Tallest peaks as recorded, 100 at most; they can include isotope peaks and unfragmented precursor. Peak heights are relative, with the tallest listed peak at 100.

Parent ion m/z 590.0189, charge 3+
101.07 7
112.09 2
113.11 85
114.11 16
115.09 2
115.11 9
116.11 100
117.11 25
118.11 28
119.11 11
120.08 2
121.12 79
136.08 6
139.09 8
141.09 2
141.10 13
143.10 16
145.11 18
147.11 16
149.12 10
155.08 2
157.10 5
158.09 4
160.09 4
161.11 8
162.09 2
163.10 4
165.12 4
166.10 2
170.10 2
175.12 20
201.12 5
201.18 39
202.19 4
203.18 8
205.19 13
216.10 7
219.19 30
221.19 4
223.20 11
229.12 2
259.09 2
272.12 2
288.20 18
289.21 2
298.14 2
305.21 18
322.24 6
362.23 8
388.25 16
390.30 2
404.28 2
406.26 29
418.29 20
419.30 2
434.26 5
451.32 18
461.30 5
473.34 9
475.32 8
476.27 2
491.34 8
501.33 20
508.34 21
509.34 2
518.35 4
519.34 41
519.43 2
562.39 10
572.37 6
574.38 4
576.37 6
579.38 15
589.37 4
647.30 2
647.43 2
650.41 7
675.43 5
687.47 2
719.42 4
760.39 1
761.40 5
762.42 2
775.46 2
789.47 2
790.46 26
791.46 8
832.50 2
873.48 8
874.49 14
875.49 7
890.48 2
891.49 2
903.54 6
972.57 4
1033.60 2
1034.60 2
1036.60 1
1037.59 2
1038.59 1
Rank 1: [iTRAQ8plex]-LTGVDISQAAGK[iTRAQ8plex] (very high, 99%)
Monoisotopic mass: 1767.0352 Da | Precursor error: -0.2 ppm | Matched intensity: 55% | Bond coverage: 10 of 11 | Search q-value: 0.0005 | Protein: Flotillin (A0A3Q1EK34) | Organism: Acanthochromis polyacanthus | Precursor neutral mass: 1767.035 Da | Order not fixed by the main ion series: S7-Q8
Fragment assignments:
y1 451.32
y2 508.34
y3 579.38
y4 650.41
b1 418.29
b2 519.34
b3 576.37
b4 675.43
b5 790.46
b6 903.54
b2-H2O 501.33
b7-H2O 972.57
a1 390.30
a2 491.34
int(GVD) 272.12
immonium Q 101.07
whole tag 305.21
reporter ion 113.11
reporter ion 114.11
reporter ion 115.11
reporter ion 116.11
reporter ion 117.11
reporter ion 118.11
reporter ion 119.11
reporter ion 121.12
b1 iso1 419.30
y2 iso1 509.34
b5 iso1 791.46

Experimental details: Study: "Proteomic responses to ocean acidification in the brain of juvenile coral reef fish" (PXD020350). Species sampled: Acanthochromis polyacanthus. The sample: material: whole brain; time: juvenile, 5 weeks old; extract: protein, tryptic peptides, SCX fractionated; mixed channels: control and elevated CO2 (short-term, long-term, inter-generational) for sensitive and tolerant parental phenotypes. Digest: trypsin. MS used: Q Exactive HF.